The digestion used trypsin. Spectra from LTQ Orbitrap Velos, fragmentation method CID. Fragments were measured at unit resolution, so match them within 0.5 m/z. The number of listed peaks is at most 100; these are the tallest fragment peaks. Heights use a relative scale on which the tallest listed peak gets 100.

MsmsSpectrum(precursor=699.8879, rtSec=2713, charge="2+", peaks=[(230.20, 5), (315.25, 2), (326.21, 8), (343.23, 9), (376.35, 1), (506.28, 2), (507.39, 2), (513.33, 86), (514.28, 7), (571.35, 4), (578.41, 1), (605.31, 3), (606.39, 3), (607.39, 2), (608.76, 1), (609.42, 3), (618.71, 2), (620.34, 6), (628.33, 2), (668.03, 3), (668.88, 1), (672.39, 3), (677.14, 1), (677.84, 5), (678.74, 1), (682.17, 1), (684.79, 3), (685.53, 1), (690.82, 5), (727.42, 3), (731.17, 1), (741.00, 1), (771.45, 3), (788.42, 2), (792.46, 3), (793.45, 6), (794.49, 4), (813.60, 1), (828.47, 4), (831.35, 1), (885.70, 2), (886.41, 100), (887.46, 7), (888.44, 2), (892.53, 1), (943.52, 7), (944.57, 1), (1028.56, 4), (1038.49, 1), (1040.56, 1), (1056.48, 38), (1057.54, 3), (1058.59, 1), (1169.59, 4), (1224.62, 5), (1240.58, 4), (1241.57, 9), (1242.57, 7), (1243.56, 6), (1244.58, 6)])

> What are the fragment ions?
y(5) (513.33); y(6) +D (628.33); y(7) +V (727.42); y(8) +T (828.47); y(9) +C[Nethylmaleimide] (1056.48); b(2) +[TMT6plex]-IC[Nethylmaleimide] (571.35); b(3) +T (672.39); b(4) +V (771.45); b(5) +D (886.41); b(6) +G (943.52); b(9) +IPA (1224.62); y(3)-NH3 (326.21); a(1) (315.25); a(7) (1028.56); y(3) or b(1) (343.23); y(5) M+1 (514.28); b(5) M+1 (887.46); b(6) M+1 (944.57); y(9) M+1 (1057.54)

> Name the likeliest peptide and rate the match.
[TMT6plex]-IC[Nethylmaleimide]TVDGIPAR (very strong)

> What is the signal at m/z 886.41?
The ion b(5) gives the peak at m/z 886.41; it corresponds to the first 5 residues (ICTVD), charge 1+.

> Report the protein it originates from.
Ras-related protein R-Ras (Rras, P10833), residues 69 to 78.

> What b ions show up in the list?
b2, b3, b4, b5, b6 and b9.

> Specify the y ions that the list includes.
y5, y6, y7, y8 and y9.